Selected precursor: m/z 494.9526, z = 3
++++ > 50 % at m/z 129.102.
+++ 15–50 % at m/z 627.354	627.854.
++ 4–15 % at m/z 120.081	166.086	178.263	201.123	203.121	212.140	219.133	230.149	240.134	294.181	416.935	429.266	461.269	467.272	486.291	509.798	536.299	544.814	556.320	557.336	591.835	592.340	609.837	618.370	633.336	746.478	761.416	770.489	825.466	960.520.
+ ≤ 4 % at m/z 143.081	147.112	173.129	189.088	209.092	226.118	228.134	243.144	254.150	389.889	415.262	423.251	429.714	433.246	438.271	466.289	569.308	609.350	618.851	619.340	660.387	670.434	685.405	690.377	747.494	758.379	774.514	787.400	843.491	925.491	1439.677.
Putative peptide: TKAAGTKKQFQKF (99%)
Mods: none; Molecular formula: C68H111N19O18; Calculated monoisotopic mass: 1481.8354 Da; Precursor mass error: +0.4 ppm; Share of listed intensity explained: 31%; From protein: Small ribosomal subunit protein uS17 (RPS11, P62280); Organism: Homo sapiens; Observed mass: 1481.836 Da; Stretches of unproven order: G5-K7, K8-Q9, F10-Q11
Marked peaks: y1 +F at 166.086 | y2 +K at 294.181 | y4 +FQ at 569.308 | y6 +KQ at 825.466 | y9++ +GTK at 556.320 | y10++ +A at 591.835 | y11++ +A at 627.354 | y12+++ +K at 461.269 | b2 +TK at 230.149 | b2-H2O at 212.140 | imm F at 120.081 | y10++ 13C at 592.340 | y11++ 13C at 627.854

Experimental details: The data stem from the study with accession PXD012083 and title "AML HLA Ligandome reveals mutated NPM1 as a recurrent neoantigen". Taxonomy: Homo sapiens. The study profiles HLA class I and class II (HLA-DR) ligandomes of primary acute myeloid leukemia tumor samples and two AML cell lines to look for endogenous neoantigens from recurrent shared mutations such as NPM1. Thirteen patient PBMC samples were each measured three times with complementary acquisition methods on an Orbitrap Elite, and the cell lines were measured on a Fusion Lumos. Conditions of this sample: clinical group: acute myeloid leukemia; extract: HLA-bound peptides (immunoprecipitation). Was there a digestion step? No, the peptides were measured without protease treatment. The fragments were produced by HCD.